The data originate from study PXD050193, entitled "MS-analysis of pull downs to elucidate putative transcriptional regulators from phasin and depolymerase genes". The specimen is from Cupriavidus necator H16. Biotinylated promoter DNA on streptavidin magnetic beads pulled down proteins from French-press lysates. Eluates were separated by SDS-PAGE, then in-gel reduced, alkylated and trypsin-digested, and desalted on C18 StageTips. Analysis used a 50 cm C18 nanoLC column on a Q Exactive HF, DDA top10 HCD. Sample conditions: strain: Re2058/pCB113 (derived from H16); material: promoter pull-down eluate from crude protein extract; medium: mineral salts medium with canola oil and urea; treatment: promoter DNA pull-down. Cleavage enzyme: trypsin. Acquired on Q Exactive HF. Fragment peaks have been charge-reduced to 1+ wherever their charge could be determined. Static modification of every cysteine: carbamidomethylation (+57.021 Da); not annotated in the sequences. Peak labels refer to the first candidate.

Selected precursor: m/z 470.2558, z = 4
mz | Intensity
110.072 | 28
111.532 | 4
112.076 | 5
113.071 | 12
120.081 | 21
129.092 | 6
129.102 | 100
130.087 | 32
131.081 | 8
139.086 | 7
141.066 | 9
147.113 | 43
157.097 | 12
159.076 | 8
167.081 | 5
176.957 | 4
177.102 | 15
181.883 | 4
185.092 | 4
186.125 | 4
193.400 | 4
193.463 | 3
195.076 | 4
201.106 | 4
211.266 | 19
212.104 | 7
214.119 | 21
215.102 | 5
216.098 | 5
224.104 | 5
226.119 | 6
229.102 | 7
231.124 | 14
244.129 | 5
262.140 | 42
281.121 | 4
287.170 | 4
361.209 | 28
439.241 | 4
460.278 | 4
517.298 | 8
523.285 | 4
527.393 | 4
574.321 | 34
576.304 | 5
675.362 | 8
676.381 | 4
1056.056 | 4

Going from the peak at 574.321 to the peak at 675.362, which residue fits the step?
The gap is 101.041, which matches threonine (T), residue mass 101.048.

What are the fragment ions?
110.07 immonium H; 113.07 b3 3+; 129.10 y1-H2O; 130.09 y1-NH3; 131.08 int. GT-CO; 141.07 int. GT-H2O; 147.11 y1; 157.10 int. GV; 159.08 int. GT; 201.11 int. PM-CO; 212.10 int. PN; 214.12 int. GGV; 215.10 int. VD; 216.10 int. TGG; 229.10 int. PM; 244.13 y2-H2O; 262.14 y2; 287.17 b5-NH3 2+; 361.21 y3; 439.24 int. ARPN; 460.28 y4; 517.30 y5; 523.29 b9 2+; 574.32 y6; 675.36 y7

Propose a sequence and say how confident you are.
KHARPNPMLGTTGGVVDK [high, 99%]

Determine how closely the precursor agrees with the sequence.
Theoretical m/z 470.2558; mass error 0.0 ppm.

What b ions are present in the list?
b3 and b9.

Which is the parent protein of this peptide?
Large ribosomal subunit protein uL24 (rplX, Q0K630), residues 42 to 59.